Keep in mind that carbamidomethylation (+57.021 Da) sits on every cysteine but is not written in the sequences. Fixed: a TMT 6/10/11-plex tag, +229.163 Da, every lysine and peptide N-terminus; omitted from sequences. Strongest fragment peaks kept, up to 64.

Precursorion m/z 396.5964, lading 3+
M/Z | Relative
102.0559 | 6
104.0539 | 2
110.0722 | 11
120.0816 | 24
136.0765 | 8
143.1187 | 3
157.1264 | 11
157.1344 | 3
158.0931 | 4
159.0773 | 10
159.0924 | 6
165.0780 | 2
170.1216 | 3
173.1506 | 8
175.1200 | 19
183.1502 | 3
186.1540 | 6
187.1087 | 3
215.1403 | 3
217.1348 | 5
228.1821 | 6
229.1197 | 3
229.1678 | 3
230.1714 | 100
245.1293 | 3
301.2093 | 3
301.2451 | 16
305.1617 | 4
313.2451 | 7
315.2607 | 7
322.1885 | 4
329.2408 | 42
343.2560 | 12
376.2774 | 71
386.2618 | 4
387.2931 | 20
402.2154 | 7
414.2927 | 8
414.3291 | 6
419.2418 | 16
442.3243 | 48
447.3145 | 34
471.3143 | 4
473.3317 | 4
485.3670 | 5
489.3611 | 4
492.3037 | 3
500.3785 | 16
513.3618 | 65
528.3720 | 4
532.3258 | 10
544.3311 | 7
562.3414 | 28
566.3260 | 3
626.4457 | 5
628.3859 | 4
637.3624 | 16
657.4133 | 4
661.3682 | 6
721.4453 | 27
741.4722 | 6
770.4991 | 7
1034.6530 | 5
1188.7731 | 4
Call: VIALDAK
Confidence: very strong, 99%
Alternatives: none close
Molecular formula: C49[13C]8H100N10[15N]2O14
Precursor mass error: -1.5 ppm
Explained intensity: 55%
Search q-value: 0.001
Taxon: Cupriavidus necator
Observed mass: 1186.767 Da
Residues the ladder does not order: none
Peak labels: internal LD = 229.1197 | cleaved tag = 230.1714 | a1 = 301.2451 | b1 = 329.2408 | y1 = 376.2774 | a2 = 414.3291 | b2 = 442.3243 | y2 = 447.3145 | a3 = 485.3670 | b3 = 513.3618 | y3-H2O = 544.3311 | y3 = 562.3414 | b4 = 626.4457 | y4-H2O = 657.4133 | b5 = 741.4722

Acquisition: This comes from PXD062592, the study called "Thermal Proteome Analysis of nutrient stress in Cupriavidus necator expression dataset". The sample under study is from Cupriavidus necator H16. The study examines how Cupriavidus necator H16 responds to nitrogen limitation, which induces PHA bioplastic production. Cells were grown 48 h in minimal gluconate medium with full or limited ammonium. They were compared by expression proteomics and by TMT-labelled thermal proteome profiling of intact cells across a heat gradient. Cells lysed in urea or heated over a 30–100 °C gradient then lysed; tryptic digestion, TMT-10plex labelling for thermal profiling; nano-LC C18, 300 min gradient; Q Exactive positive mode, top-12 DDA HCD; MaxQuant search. Sample details: strain: H16; material: cells. Protease used: trypsin. Instrument used: Q Exactive. Fragment m/z values are singly charged equivalents where a charge could be assigned, and as recorded otherwise.